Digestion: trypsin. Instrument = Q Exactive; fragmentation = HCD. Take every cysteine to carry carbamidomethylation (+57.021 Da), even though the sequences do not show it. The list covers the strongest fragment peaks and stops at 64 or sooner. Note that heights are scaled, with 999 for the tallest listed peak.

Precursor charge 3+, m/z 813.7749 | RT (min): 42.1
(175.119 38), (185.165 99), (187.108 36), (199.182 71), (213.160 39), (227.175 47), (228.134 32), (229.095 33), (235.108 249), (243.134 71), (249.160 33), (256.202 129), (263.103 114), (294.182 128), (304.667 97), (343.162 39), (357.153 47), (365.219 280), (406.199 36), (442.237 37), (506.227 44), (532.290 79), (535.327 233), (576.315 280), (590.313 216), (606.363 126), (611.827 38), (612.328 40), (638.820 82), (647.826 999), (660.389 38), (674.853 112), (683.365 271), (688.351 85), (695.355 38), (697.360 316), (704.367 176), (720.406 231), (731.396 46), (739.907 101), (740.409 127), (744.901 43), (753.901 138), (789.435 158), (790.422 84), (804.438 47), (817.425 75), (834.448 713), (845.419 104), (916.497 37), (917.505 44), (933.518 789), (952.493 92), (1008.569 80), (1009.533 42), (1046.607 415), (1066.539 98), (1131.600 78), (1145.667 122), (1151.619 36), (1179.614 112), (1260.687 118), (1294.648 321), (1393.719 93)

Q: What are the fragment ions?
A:
m/z 294.18: y2 +FK
m/z 365.22: y3 +A
m/z 535.33: y5 +GI
m/z 606.36: y6 +A
m/z 720.41: y7 +N
m/z 834.45: y8 +N
m/z 933.52: y9 +V
m/z 1046.61: y10 +L
m/z 1145.67: y11 +V
m/z 1260.69: y12 +D
m/z 263.10: b2 +DF
m/z 532.29: b4 +LR
m/z 660.39: b5 +K
m/z 789.44: b6 +E
m/z 952.49: b7 +Y
m/z 1066.54: b9 +GG
m/z 1179.61: b10 +L
m/z 590.31: b10^2
m/z 1294.65: b11 +D
m/z 647.83: b11^2
m/z 1393.72: b12 +V
m/z 697.36: b12^2
m/z 753.90: b13^2 +L
m/z 817.43: y8-NH3
m/z 916.50: y9-NH3
m/z 638.82: b11-H2O^2
m/z 688.35: b12-H2O^2
m/z 744.90: b13-H2O^2
m/z 235.11: a2
m/z 1151.62: a10
m/z 185.17: internal VL-CO
m/z 213.16: internal VL
m/z 228.13: internal GGL
m/z 229.10: internal NN
m/z 343.16: internal GGLD
m/z 357.15: internal NNAG

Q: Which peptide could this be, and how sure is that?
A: DFLRKEYGGLDVLVNNAGIAFK
Posterior probability: 99%

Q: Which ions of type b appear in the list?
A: b2, b4, b5, b6, b7, b9, b10, b11, b12 and b13.